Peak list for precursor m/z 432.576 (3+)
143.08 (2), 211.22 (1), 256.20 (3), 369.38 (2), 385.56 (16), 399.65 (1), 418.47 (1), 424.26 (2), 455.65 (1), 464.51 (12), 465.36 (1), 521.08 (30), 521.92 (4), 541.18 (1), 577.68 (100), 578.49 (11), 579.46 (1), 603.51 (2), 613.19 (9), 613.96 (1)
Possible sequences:
- AALIEMELLHR - secure
Chemical formula: C57H98N16O16S | Calculated mass: 1294.7067 Da | Explained intensity: 85% | Backbone bonds with an ion: 4 of 10 | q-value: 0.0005 | Measured neutral mass: 1294.706 Da
Fragment annotation:
y9^2	577.68
y8^2	521.08
y9^3	385.56
y7^2	464.51
y10^2	613.19
b3	256.20
b4	369.38

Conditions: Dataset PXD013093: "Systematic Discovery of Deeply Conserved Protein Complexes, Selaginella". The biological material was derived from Selaginella moellendorffii. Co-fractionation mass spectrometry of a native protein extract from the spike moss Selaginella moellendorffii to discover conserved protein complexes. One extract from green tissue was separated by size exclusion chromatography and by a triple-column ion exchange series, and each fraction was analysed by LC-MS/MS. Experimental condition: run type: fraction series; material: green tissue; extract: native protein extract, size exclusion chromatography; fraction: SEC fraction 23. The protease here was trypsin. Acquisition was done on Orbitrap Fusion Lumos. Low-resolution MS/MS; allow 0.5 m/z on fragment masses.